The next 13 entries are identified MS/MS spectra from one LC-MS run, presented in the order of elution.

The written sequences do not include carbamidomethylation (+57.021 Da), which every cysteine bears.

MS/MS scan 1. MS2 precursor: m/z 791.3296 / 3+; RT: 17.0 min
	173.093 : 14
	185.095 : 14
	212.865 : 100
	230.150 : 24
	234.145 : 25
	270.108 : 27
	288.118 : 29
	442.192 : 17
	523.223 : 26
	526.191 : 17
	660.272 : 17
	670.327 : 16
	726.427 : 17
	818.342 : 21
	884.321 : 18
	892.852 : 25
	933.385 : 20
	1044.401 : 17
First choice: ATDATKPSYTDCQDGTHCESK
ID confidence: 90%
Formula: C94H146N28O40S2 | Monoisotopic mass: 2370.9693 Da
What each peak is: b3 288.118 | b3-H2O 270.108 | y4 523.223 | y15 2+ 892.852 | y2 234.145 | internal TK 230.150 | y7 818.342 | y8 933.385 | y15-NH3 2+ 884.321 | y5 660.272 | b5-H2O 442.192 | y9-NH3 1044.401 | b2 173.093

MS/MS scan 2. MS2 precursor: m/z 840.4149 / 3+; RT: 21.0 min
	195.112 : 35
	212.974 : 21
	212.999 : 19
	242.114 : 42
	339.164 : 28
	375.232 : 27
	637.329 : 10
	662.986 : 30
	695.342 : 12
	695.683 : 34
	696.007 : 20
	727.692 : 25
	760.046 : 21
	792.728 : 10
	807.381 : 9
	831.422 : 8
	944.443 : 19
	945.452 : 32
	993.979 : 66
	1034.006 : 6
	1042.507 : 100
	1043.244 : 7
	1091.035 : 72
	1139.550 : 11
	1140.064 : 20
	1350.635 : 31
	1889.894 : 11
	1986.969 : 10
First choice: SGPPPPPPAENKPTHAHSETDLSR
ID confidence: 90%
Formula: C108H167N33O37 | Monoisotopic mass: 2518.2201 Da | Organism: Dreissena polymorpha
What each peak is: y19 2+ 1042.507 | y20 2+ 1091.035 | y18 2+ 993.979 | b3 242.114 | internal PP 195.112 | y17 2+ 945.452 | y12 1350.635 | b4 339.164 | y3 375.232 | y21 3+ 760.046 | y8 944.443 | y17 1889.894 | y21 2+ 1139.550 | y18 1986.969 | internal PPAENK 637.329 | y7 807.381 | y19-NH3 2+ 1034.006

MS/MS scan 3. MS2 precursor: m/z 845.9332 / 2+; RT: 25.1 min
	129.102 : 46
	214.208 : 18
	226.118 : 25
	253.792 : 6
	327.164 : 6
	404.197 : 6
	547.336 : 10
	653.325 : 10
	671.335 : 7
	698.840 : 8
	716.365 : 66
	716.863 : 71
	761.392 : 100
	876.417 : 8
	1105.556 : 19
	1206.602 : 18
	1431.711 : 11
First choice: MKPQTTKDPTGPFSR
ID confidence: 90%
Formula: C73H119N21O23S | Monoisotopic mass: 1689.8508 Da | Organism: Dreissena polymorpha
What each peak is: y7 761.392 | y13 2+ isotope 716.863 | y13 2+ 716.365 | internal PQ 226.118 | y10 1105.556 | y11 1206.602 | y13 1431.711 | y8 876.417 | internal PQTTKD 671.335 | internal PQT 327.164

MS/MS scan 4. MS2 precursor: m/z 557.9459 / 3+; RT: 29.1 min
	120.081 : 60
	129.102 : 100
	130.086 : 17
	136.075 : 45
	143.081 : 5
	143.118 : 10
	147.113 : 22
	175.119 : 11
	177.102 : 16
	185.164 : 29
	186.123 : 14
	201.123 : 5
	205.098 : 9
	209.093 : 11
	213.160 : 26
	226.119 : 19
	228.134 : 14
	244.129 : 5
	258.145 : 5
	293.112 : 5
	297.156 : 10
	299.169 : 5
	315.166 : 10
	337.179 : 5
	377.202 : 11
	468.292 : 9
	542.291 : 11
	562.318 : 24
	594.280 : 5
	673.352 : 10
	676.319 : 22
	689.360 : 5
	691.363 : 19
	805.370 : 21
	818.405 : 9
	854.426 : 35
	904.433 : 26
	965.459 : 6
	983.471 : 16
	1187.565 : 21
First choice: DKAAVGFEYEGKTEK
ID confidence: 99%
Formula: C74H114N18O26 | Monoisotopic mass: 1670.8152 Da | Organism: Dreissena polymorpha
What each peak is: y1-H2O 129.102 | F immonium 120.081 | Y immonium 136.075 | y7 854.426 | y5 562.318 | y1 147.113 | y10 1187.565 | b2-H2O 226.119 | y6 691.363 | y1-NH3 130.086 | y8 983.471 | internal GF-CO 177.102 | internal AVG 228.134 | internal GK 186.123 | b6 542.291 | y3 377.202 | b3-H2O 297.156 | b3 315.166 | y6-H2O 673.352 | internal GF 205.098 | b8 818.405 | y8-H2O 965.459 | y10 2+ 594.280 | internal AAVG 299.169 | b7 689.360 | internal EY 293.112 | internal AA 143.081 | y6-H2O 2+ 337.179 | b2 244.129 | y2-H2O 258.145

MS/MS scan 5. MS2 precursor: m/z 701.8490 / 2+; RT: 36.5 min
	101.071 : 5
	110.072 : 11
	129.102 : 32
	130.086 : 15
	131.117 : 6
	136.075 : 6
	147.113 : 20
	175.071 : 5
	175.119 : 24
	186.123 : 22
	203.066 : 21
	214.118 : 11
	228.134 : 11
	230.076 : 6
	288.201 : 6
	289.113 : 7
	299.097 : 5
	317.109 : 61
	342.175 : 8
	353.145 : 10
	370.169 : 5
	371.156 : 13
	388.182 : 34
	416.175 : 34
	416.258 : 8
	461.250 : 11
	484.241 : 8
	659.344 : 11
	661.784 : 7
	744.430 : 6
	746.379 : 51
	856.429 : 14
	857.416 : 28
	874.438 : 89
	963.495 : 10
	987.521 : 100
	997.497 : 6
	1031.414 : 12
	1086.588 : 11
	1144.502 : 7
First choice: SDNVIQSNEQLR
ID confidence: 99%
Formula: C56H95N19O23 | Monoisotopic mass: 1401.6848 Da | Organism: Dreissena polymorpha
What each peak is: y8 987.521 | y7 874.438 | b3 317.109 | y6 746.379 | a4 388.182 | b4 416.175 | y7-NH3 857.416 | y1 175.119 | internal NV-CO 186.123 | b2 203.066 | y7-H2O 856.429 | y9 1086.588 | y5 659.344 | internal NV 214.118 | y3 416.258 | a3 289.113 | y2 288.201 | internal DN 230.076 | Q immonium 101.071 | a2 175.071 | b3-H2O 299.097

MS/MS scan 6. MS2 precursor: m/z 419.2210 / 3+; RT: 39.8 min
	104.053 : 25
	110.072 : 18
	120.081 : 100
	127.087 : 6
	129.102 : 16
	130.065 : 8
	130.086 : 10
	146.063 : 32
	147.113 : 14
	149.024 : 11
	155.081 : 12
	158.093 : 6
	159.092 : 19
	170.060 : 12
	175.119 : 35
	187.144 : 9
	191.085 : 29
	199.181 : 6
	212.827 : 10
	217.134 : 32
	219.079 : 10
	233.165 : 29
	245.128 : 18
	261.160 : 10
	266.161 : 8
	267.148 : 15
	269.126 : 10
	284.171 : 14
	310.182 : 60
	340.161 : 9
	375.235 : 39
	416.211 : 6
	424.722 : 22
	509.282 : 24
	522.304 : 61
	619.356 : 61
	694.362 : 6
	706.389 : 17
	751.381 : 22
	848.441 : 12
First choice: IFFPGNAPQHK
ID confidence: 90%
Formula: C60H86N16O14 | Monoisotopic mass: 1254.6509 Da | Organism: Dreissena polymorpha
What each peak is: F immonium 120.081 | a2 233.165 | y4 509.282 | y8 2+ 424.722 | y7 751.381 | H immonium 110.072 | y1-H2O 129.102 | y2-NH3 267.148 | y2 284.171 | y1 147.113 | y8 848.441 | y1-NH3 130.086 | internal PGN 269.126 | b2 261.160 | internal PGNA 340.161 | y2-H2O 266.161 | y6 694.362 | y8-NH3 2+ 416.211

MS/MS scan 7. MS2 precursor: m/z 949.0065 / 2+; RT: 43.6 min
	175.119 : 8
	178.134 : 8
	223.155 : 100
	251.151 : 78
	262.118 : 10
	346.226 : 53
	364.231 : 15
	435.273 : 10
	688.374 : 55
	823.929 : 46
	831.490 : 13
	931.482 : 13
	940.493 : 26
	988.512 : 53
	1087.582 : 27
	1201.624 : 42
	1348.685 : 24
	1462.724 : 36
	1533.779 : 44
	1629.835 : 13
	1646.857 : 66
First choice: HILANFNVGKDAAAVNSR
ID confidence: 99%
Formula: C82H133N27O25 | Monoisotopic mass: 1895.9966 Da | Organism: Dreissena polymorpha
What each peak is: a2 223.155 | b2 251.151 | y16 1646.857 | y7 688.374 | b3-H2O 346.226 | y10 988.512 | y16 2+ 823.929 | y15 1533.779 | y12 1201.624 | y14 1462.724 | y11 1087.582 | p-NH3 2+ 940.493 | y13 1348.685 | b3 364.231 | y9 931.482 | y16-NH3 1629.835 | internal NF 262.118 | b4 435.273 | y1 175.119

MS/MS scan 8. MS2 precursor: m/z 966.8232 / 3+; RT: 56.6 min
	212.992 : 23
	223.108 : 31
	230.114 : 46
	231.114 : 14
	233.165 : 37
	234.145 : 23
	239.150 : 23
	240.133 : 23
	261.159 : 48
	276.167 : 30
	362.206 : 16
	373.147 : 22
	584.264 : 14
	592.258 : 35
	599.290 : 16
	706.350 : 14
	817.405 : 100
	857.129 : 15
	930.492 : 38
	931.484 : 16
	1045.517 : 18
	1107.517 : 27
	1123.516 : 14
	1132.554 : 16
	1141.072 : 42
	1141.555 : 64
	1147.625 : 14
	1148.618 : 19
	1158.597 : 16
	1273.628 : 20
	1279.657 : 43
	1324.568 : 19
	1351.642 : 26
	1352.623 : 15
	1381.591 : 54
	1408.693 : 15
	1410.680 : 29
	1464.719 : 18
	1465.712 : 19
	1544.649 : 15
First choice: IFTQKPNGNIEFVHDLDIPKGADDSK
ID confidence: 90%
Formula: C129H200N34O42 | Monoisotopic mass: 2897.4559 Da | Organism: Dreissena polymorpha
What each peak is: y8 817.405 | b2 261.159 | internal TQ 230.114 | y21 2+ 1141.072 | y9 930.492 | a2 233.165 | y6 592.258 | y13 1410.680 | y2 234.145 | y12 1273.628 | y10 1045.517 | b3 362.206 | y11 1158.597 | y21-NH3 2+ 1132.554 | internal PKGADD 584.264

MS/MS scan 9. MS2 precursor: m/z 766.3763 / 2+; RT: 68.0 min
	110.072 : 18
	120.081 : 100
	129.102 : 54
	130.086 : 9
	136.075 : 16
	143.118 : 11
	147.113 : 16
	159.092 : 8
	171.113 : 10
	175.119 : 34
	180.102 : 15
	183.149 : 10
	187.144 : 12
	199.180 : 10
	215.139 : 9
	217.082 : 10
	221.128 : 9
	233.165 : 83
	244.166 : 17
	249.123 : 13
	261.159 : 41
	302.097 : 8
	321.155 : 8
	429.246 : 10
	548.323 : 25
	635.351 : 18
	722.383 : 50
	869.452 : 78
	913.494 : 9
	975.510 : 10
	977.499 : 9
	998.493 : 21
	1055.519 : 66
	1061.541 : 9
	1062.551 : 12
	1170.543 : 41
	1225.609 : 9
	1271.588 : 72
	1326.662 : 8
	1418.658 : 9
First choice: IFTDGEFSSPIYR
ID confidence: 99%
Formula: C71H102N16O22 | Monoisotopic mass: 1530.7355 Da
What each peak is: F immonium 120.081 | a2 233.165 | y7 869.452 | y11 1271.588 | y9 1055.519 | y6 722.383 | y10 1170.543 | b2 261.159 | y1 175.119 | y4 548.323 | y8 998.493 | y5 635.351 | Y immonium 136.075 | internal FT 249.123 | internal TD 217.082 | y12 1418.658 | internal FT-CO 221.128 | y2-NH3 321.155 | internal DGE 302.097

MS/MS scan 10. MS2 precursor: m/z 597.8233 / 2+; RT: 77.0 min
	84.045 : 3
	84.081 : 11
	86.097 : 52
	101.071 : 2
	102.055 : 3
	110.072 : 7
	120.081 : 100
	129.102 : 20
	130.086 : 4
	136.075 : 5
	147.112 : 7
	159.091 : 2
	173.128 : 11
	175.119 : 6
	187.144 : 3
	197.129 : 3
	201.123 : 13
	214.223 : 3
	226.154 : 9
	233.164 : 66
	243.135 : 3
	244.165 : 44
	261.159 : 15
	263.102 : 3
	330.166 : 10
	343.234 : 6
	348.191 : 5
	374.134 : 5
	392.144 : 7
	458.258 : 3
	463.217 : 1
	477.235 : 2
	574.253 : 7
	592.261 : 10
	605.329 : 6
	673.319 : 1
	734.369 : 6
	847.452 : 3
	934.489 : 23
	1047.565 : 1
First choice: FLSLEFDVPK
ID confidence: 99%
Formula: C58H87N11O16 | Monoisotopic mass: 1193.6332 Da | Organism: Dreissena polymorpha
What each peak is: F immonium 120.081 | a2 233.164 | L/I immonium 86.097 | y2 244.165 | y8 934.489 | y1-H2O 129.102 | b2 261.159 | internal LS 201.123 | K-NH3 immonium 84.081 | internal LS-CO 173.128 | internal SLE 330.166 | y2-H2O 226.154 | internal EFD 392.144 | y1 147.112 | y6 734.369 | y5 605.329 | y3 343.234 | b3 348.191 | internal EFD-H2O 374.134 | y1-NH3 130.086 | internal VP 197.129 | E immonium 102.055 | internal LE 243.135 | y7 847.452 | y4 458.258 | E-H2O immonium 84.045 | internal FD 263.102 | internal SLEF 477.235 | y9 1047.565

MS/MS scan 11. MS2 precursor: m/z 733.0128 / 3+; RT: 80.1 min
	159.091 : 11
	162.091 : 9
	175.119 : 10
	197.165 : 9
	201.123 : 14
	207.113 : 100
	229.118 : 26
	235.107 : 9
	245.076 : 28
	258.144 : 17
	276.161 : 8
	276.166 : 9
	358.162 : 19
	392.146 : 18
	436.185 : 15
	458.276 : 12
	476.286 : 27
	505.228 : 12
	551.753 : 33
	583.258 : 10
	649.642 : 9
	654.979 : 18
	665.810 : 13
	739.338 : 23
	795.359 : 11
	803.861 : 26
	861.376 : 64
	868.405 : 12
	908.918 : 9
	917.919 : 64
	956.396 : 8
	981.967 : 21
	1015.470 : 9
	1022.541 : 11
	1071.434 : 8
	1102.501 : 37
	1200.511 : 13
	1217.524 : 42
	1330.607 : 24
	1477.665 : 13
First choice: SFKLDEFLDSFREFCEK
ID confidence: 99%
Formula: C100H145N23O31S | Monoisotopic mass: 2196.0198 Da | Organism: Dreissena polymorpha
What each peak is: a2 207.113 | y13 2+ 861.376 | y14 2+ 917.919 | y9 1217.524 | y8 1102.501 | y8 2+ 551.753 | internal DE 245.076 | b4 476.286 | y12 2+ 803.861 | internal LD 229.118 | y10 1330.607 | y11 2+ 739.338 | y15 2+ 981.967 | internal LDE 358.162 | internal DEF 392.146 | y15 3+ 654.979 | y2-H2O 258.144 | y3 436.185 | internal LD-CO 201.123 | y10 2+ 665.810 | y9-NH3 1200.511 | y11 1477.665 | internal LDEF 505.228 | b4-H2O 458.276 | y6 868.405 | y12-NH3 2+ 795.359 | y4 583.258 | y7 1015.470 | b2 235.107 | y14-H2O 2+ 908.918

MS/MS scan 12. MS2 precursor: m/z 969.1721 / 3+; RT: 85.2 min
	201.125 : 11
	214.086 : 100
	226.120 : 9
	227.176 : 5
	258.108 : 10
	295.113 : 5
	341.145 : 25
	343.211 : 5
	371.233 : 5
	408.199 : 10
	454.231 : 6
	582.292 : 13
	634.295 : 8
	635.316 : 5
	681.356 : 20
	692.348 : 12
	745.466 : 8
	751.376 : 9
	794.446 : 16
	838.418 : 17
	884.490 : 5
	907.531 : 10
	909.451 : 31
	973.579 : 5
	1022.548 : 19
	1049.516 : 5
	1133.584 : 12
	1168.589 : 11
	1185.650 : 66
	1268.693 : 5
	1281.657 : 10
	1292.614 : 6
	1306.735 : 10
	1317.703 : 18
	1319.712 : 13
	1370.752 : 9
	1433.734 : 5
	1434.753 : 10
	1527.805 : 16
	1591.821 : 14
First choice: FM[Oxidation]PQDIQVILLSATM[Oxidation]PDEVLEVTKR
ID confidence: 90%
Formula: C128H213N31O41S2 | Monoisotopic mass: 2904.4977 Da | Organism: Dreissena polymorpha
What each peak is: y10 1185.650 | y14 1591.821 | y24-H2O 2+ 1370.752 | y6 745.466 | y8 973.579 | b2 295.113 | y11-CH4SO 1268.693 | y12 1433.734

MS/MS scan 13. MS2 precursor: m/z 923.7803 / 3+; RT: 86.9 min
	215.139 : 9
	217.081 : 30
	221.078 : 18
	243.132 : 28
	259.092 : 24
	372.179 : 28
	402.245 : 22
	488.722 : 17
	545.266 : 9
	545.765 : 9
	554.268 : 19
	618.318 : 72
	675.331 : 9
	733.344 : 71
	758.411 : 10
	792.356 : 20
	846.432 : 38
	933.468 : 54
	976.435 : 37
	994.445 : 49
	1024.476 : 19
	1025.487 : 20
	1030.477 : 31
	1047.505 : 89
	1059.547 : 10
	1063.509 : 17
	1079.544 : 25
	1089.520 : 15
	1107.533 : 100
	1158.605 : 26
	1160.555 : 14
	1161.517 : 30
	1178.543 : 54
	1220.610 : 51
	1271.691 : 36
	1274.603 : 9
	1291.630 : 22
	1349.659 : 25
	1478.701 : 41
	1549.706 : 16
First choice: YLRDEDTTIIEELMNSIDSENIR
ID confidence: 99%
Formula: C116H189N31O45S | Monoisotopic mass: 2768.3175 Da | Organism: Dreissena polymorpha
What each peak is: b9 1107.533 | y9 1047.505 | y5 618.318 | y6 733.344 | y8 933.468 | y10 1178.543 | b10 1220.610 | b8 994.445 | b12 1478.701 | y7 846.432 | b8-H2O 976.435 | y9-NH3 1030.477 | y10-NH3 1161.517 | internal DT 217.081 | internal IE 243.132 | internal IEE 372.179 | b11 1349.659 | internal EE 259.092 | y3 402.245 | y11 1291.630 | b6 792.356 | b9 2+ 554.268 | b8-H2O 2+ 488.722 | y13 1549.706 | b9-H2O 1089.520 | b9-H2O 2+ isotope 545.765 | b9-H2O 2+ 545.266 | internal TI 215.139 | y11-NH3 1274.603 | b11 2+ 675.331

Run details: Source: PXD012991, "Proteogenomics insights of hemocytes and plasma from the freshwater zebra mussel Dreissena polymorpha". Species of origin: Dreissena polymorpha. Proteogenomic study of zebra mussel hemolymph combining RNA-seq-derived protein databases with shotgun proteomics to discover immune proteins in hemocytes and plasma. Four hemolymph-derived protein samples were analysed. Proteins were subjected to digestion with trypsin. The mass spectrometer used for acquisition was Q Exactive.